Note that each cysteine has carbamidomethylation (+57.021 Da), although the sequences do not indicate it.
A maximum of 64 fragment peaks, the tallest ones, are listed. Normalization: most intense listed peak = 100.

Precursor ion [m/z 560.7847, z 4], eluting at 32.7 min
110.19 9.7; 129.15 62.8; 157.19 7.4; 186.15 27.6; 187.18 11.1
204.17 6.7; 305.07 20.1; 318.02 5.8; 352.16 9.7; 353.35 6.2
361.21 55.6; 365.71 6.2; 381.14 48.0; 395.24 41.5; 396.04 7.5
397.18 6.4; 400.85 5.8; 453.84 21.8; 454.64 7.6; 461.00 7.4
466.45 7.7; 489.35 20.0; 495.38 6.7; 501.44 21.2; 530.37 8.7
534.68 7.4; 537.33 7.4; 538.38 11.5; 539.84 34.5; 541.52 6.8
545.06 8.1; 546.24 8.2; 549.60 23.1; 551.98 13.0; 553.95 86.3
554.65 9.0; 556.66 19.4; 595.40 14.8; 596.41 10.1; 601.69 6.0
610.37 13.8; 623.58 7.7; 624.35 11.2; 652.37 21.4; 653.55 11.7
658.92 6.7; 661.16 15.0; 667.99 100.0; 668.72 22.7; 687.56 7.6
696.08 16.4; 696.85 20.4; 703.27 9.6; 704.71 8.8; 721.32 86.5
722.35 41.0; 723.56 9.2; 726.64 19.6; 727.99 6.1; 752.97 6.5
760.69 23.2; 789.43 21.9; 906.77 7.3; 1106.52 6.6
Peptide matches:
1. RPVIEGHMGELN(+0.98)GKPSTMTGK: confident
PTMs: deamidation on N12 | Formula: C94H158N28O31S2 | Explained intensity: 71% | Bonds covered: 14 of 20 | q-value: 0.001 | Precursor neutral mass: 2239.110 Da | Order not fixed by the main ion series: R1-I4, G13-K14, T17-M18, G20-K21
Assignments: imm. H at 110.19; a1 at 129.15; y2-H2O at 186.15; y2 at 204.17; y3 at 305.07; y7++ at 361.21; b7++ at 395.24; y9++ at 453.84; b4 at 466.45; b9++ at 489.35; y15+++ at 530.37; y5 at 537.33; b15+++ at 539.84; y16+++ at 549.60; b10++ at 553.95; prec-H2O++++ at 556.66; b5 at 595.40; b11++ at 610.37; y6 or a6 at 624.35; b6 at 652.37; b6 M+1 at 653.55; b12-H2O++ at 658.92; y13++ at 661.16; b12++ at 667.99; y7-H2O at 703.27; y7 at 721.32; y7 M+1 at 722.35; y14++ at 726.64; b14++ at 760.69; b7 at 789.43; b10 at 1106.52

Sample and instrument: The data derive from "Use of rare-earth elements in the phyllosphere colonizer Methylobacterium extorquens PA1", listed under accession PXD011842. Sampled organism(s): Methylorubrum extorquens PA1. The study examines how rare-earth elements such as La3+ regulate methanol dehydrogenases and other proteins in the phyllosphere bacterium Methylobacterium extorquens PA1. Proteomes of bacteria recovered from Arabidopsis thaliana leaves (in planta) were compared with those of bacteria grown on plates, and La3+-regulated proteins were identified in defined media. Recorded for this sample: strain: PA1; material: bacterial cells; setting: in planta (Arabidopsis thaliana phyllosphere). The protease used was trypsin. Acquisition: HCD on Orbitrap Fusion. Expect fragment mass errors of up to 0.5 m/z.